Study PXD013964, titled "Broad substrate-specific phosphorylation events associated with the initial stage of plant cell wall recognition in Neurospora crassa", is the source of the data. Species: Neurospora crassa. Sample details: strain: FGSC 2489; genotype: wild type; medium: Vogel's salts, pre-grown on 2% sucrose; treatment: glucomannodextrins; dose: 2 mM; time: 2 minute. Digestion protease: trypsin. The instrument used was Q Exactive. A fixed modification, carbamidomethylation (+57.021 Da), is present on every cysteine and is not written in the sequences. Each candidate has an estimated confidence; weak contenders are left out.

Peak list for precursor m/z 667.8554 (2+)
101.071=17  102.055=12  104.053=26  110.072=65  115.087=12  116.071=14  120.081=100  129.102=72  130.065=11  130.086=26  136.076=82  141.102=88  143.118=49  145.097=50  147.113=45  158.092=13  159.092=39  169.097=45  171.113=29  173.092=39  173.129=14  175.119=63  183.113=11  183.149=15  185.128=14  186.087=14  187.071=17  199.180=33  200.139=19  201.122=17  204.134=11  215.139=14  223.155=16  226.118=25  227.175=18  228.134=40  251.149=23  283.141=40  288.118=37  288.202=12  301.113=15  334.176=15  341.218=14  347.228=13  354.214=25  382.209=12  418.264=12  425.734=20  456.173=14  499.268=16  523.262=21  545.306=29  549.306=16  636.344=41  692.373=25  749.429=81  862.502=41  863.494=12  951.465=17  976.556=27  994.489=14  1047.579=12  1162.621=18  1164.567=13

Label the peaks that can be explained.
{"136.08": "imm(Y)", "749.43": "y6", "175.12": "y1", "145.10": "a2", "636.34": "y5", "173.09": "b2", "288.12": "b3", "976.56": "y8", "523.26": "y4", "1162.62": "y10", "301.11": "int(DAN)", "456.17": "b5-NH3", "341.22": "int(NIL)", "158.09": "y1-NH3"}

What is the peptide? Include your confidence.
TADANILINYAR - 0.99